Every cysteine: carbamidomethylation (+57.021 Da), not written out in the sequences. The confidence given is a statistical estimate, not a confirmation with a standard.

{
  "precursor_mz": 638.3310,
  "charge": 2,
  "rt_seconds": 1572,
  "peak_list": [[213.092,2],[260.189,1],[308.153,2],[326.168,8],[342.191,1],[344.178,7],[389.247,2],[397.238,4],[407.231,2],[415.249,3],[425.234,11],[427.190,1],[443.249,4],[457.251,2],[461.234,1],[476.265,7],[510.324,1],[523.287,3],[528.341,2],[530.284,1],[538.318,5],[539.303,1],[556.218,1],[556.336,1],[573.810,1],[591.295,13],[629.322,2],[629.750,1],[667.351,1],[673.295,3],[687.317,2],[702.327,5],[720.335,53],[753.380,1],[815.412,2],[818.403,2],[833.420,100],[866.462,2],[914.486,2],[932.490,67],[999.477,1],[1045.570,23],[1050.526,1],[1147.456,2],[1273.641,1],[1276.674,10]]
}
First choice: ETIVLEDSEIK
Estimated confidence: 0.99
Modified residues: none
Mass error: -10.3 ppm
Share of listed intensity explained: 87%
Bonds covered: 8 of 10
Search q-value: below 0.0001
Measured neutral mass: 1274.647 Da
Stretches of unproven order: E9-K11
Annotated peaks:
ion	m/z
b3-H2O+	326.168
b3+	344.178
y3+	389.247
a4+	415.249
b4-H2O+	425.234
b4+	443.249
y4+	476.265
y9++	523.287
b5-H2O+	538.318
b5+	556.336
y10++	573.810
y5+	591.295
precursor-H2O++	629.322
b6-H2O+	667.351
y6-H2O+	702.327
y6+	720.335
y7-H2O+	815.412
y7+	833.420
y8-H2O+	914.486
y8+	932.490
y9+	1045.570

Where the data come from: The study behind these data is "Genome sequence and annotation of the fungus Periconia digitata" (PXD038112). The biological source of the sample is Periconia digitata. Sample conditions: strain: Y3 (CNCM I-4278); material: mycelium. Proteins were proteolysed with trypsin. Instrument: timsTOF Pro.